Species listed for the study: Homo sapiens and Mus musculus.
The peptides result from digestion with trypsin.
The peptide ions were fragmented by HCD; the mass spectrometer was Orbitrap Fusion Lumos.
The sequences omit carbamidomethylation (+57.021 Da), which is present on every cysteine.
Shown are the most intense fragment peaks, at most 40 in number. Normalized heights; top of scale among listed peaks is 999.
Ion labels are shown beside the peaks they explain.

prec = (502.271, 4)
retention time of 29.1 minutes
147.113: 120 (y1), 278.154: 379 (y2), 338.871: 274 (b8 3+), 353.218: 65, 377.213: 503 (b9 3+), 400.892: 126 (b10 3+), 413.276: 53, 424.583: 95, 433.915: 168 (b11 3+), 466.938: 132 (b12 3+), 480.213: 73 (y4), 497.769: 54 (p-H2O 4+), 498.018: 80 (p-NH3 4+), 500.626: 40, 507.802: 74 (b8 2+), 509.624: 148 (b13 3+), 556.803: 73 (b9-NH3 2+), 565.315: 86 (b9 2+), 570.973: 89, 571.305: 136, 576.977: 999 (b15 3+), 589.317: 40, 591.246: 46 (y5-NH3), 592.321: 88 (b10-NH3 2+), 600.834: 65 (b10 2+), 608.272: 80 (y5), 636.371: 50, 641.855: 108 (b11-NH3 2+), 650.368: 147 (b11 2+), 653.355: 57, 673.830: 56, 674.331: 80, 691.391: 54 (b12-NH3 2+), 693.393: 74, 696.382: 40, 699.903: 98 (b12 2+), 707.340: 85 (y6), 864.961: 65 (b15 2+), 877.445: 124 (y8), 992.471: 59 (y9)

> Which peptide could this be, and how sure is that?
RLIGRRFDDAVVQSDMK (very high, 99%)

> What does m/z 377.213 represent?
m/z 377.213 represents b9 3+, namely the first 9 residues (RLIGRRFDD), charge 3+.

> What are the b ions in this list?
b8, b9, b10, b11, b12, b13 and b15.